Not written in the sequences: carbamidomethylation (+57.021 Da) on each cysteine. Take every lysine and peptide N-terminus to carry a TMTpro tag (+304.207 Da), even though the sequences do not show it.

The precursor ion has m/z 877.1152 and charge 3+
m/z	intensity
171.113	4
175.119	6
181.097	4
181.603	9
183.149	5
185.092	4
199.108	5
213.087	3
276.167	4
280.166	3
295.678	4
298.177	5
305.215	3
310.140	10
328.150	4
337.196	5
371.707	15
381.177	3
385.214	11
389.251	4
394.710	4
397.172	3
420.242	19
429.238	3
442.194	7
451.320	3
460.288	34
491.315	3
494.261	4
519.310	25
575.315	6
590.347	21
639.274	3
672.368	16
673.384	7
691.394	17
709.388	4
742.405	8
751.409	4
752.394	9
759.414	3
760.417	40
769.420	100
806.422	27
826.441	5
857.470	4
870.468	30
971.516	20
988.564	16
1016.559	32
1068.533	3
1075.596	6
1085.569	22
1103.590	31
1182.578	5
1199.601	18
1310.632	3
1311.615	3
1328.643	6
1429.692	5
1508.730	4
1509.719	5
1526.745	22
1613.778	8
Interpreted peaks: 175.119 [y1 +R], 276.167 [y2 +T], 389.251 [y3 +L], 460.288 [y4 +A], 575.315 [y5 +D], 672.368 [y6 +P], 769.420 [y7 +P], 385.214 [y7^2+], 870.468 [y8 +T], 971.516 [y9 +T], 1085.569 [y10 +N], 1199.601 [y11 +N], 1328.643 [y12 +E], 1429.692 [y13 +T], 1526.745 [y14 +P], 1613.778 [y15 +S], 420.242 [b1 +D], 519.310 [b2 +V], 590.347 [b3 +A], 691.394 [b4 +T], 806.422 [b5 +S[Formyl]], 1016.559 [b7 +PI], 1103.590 [b8 +S], 751.409 [y7-H2O], 752.394 [y7-NH3], 1068.533 [y10-NH3], 1182.578 [y11-NH3], 1310.632 [y12-H2O], 1311.615 [y12-NH3], 1508.730 [y14-H2O], 1509.719 [y14-NH3], 673.384 [b4-H2O], 491.315 [a2], 988.564 [a7], 1075.596 [a8], 171.113 [VA internal], 181.097 [PT-H2O internal], 185.092 [SP internal], 199.108 [PT internal], 213.087 [S[Formyl]P internal], 280.166 [PIS-H2O internal], 298.177 [PIS internal], 310.140 [PPD internal], 328.150 [PTE internal], 381.177 [PPDA internal], 442.194 [PTEN internal], 494.261 [PPDAL internal], 305.215 [tag ion]
Assignment: DVATS[Formyl]PISPTENNTTPPDALTR (confidence 0.45) / DVATSPIS[Formyl]PTENNTTPPDALTR (confidence 0.40)
Precursor neutral mass: 2628.324 Da

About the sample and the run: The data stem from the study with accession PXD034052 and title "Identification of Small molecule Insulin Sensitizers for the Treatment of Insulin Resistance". Sample origin: Mus musculus. Sample details: multiplex: pooled TMTpro-16plex channels of mixed experimental conditions. Enzymatic digestion was performed using trypsin. Tandem mass spectra were obtained on Orbitrap Eclipse by means of HCD fragmentation.